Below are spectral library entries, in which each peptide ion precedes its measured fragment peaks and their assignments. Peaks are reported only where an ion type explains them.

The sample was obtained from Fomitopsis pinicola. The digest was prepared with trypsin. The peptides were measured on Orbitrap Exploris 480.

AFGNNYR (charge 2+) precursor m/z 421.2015
- 120.0807 100 "imm. F"
- 136.0757 3 "imm. Y"
- 158.0927 3 "y1-17"
- 172.0721 2 "int(GN)"
- 175.1189 16 "y1"
- 177.1023 2 "int(FG-28)"
- 191.1178 51 "a2"
- 205.0971 2 "int(FG)"
- 219.1131 8 "b2"
- 286.1145 3 "int(GNN)"
- 321.1557 3 "y2-17"
- 338.1843 3 "y2"
- 385.6826 1 "y6(2+)"
- 435.1977 3 "y3-17"
- 452.2226 4 "y3"
- 549.2459 2 "y4-17"
- 566.2676 9 "y4"
- 606.2646 9 "y5-17"
- 623.2890 88 "y5"
- 770.3552 9 "y6"
Estimated confidence: almost certain, 99%